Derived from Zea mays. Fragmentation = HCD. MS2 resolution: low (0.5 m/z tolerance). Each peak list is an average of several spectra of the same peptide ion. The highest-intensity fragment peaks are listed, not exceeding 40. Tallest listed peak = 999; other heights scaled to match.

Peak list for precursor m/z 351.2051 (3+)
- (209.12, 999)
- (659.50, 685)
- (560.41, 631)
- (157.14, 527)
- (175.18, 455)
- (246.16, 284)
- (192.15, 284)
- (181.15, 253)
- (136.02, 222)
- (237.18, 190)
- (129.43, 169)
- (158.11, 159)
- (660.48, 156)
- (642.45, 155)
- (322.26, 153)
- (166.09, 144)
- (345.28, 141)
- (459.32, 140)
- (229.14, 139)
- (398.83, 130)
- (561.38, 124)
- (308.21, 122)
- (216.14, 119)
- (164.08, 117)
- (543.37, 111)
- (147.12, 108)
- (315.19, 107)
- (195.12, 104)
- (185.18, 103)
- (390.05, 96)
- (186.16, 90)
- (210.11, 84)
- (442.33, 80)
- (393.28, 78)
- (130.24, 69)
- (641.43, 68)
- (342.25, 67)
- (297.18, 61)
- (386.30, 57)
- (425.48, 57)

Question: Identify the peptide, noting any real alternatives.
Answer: ALAHVTNVAR
Conf.: 0.99
Other contenders: n/a

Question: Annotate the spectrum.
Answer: a2 or y1-H2O at 157.14, y1 at 175.18, b2 at 185.18, y2-NH3 at 229.14, y2 at 246.16, b6^2 at 297.18, y3 at 345.28, b4 at 393.28, y7^2 at 398.83, y8-H2O^2 at 425.48, y4-NH3 at 442.33, y4 at 459.32, y5-NH3 at 543.37, y5 at 560.41, y5 13C at 561.38, y6-H2O at 641.43, y6-NH3 at 642.45, y6 at 659.50, y6 13C at 660.48

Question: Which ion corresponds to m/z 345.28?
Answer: The m/z 345.28 peak is y3, meaning the last 3 residues (VAR), charge 1+.

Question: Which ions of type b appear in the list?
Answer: b2, b4 and b6.